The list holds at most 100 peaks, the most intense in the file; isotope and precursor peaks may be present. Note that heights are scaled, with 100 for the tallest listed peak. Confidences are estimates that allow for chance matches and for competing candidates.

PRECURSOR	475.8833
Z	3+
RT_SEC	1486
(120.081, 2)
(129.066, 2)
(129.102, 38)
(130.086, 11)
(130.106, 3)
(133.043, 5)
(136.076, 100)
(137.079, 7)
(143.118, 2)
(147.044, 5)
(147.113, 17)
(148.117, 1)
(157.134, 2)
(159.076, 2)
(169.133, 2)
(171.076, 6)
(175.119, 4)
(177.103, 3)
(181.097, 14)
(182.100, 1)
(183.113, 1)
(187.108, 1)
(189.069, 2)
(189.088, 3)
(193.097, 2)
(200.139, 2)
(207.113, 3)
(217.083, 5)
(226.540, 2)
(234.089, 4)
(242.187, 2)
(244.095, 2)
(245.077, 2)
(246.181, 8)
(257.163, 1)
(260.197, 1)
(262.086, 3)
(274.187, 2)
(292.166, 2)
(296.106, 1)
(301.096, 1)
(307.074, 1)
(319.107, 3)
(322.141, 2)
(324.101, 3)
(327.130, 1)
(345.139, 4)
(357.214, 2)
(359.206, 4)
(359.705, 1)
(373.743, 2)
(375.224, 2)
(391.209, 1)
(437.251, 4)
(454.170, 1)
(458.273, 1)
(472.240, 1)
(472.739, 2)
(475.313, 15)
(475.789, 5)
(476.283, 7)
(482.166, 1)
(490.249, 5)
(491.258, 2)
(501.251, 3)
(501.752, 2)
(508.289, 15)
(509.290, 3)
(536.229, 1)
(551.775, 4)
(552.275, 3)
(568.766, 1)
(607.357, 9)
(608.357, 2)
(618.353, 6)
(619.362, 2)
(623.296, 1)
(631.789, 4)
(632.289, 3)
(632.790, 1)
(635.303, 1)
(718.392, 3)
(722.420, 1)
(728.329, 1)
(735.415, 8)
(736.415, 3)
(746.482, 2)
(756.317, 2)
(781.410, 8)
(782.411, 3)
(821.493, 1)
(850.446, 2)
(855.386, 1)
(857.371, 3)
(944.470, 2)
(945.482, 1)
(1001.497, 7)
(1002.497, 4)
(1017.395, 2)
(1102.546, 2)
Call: YC(cam)TGYYKDEVK - 99%
Mods: carbamidomethylation on C2
Matched intensity: 59%
Backbone bonds with an ion: 9 of 10
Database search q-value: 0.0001
From protein: nicotinate phosphoribosyltransferase (Ferpe_1087, H9UCE9)
Organism: Fervidobacterium pennivorans
Measured neutral mass: 1424.628 Da
Residues the ladder does not order: Y6-K7
Fragment ions: y1-H2O (129.10); y1-NH3 (130.09); y1-H2O 13C (130.11); imm. C(cam) (133.04); imm. Y (136.08); imm. Y 13C (137.08); y1 (147.11); y1 13C (148.12); int TG (159.08); int C(cam)T-CO (234.09); int DE (245.08); y2 (246.18); int C(cam)T (262.09); int YK (292.17); a2 (296.11); int C(cam)TG-H2O (301.10); int C(cam)TG (319.11); int TGY (322.14); b2 (324.10); y3-H2O (357.21); y3 (375.22); y6(2+) (391.21); y4-H2O (472.24); y7(2+) (472.74); b4 (482.17); y4 (490.25); y8(2+) (501.25); y8(2+) 13C (501.75); y9(2+) (551.78); y9(2+) 13C (552.28); y10(2+) (631.79); y10(2+) 13C (632.29); y10(2+) 13C2 (632.79); y6 (781.41); y6 13C (782.41); y7 (944.47); y7 13C (945.48); y8 (1001.50); y8 13C (1002.50); y9 (1102.55)
Likely co-fragmented peptide: TDQVAYVR/2 at m/z 476.25, with y1 (175.12); b2 (217.08); y2 (274.19); b3 (345.14); y3 (437.25); y4 (508.29); y5 (607.36); y6 (735.42); y7 (850.45)

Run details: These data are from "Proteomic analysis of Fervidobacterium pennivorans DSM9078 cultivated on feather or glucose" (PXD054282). The sample originates from Fervidobacterium pennivorans DSM 9078. The sample: strain: DSM 9078; genome: CP003260. Proteolysis: trypsin. Measured on Orbitrap Exploris 480.